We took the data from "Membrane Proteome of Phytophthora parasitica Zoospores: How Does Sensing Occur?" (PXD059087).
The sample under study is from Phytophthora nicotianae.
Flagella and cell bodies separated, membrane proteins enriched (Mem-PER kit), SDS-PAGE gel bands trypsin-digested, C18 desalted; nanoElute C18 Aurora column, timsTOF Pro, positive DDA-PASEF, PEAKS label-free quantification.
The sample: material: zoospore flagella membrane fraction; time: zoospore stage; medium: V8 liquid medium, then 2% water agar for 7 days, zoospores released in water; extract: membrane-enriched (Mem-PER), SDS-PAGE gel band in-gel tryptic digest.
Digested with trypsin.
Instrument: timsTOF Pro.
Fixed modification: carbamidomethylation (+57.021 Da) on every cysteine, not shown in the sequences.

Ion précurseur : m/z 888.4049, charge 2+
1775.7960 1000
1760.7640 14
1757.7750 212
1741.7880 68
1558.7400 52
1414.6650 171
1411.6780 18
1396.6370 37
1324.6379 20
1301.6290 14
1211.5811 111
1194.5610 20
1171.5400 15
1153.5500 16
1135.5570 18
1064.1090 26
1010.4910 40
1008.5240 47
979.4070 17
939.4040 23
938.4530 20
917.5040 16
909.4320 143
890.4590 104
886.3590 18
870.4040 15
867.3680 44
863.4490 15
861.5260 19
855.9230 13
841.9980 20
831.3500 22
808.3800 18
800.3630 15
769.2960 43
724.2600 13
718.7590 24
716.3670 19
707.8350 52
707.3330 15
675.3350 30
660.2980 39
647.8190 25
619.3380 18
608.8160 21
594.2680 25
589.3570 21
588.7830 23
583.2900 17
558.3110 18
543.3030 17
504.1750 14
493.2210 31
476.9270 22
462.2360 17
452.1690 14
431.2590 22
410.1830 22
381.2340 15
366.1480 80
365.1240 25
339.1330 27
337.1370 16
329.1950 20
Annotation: y4 431.2590 | y6 675.3350 | y8 909.4320 | y12 1324.6379 | y13 1411.6780 | y14 1558.7400 | y15^2+ 808.3800 | b3 365.1240 | b8 867.3680 | a3 337.1370 | parent 1775.7960
Ranking:
* CGFSSTQVAYDEAVNK, probability 90%
Chemical formula: C75H114N20O28S
Theoretical neutral mass: 1774.7832 Da
Bond coverage: 7 of 15
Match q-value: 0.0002
Precursor neutral mass: 1774.795 Da
Stretches of unproven order: S5-V8, A9-Y10, D11-E12, A13-K16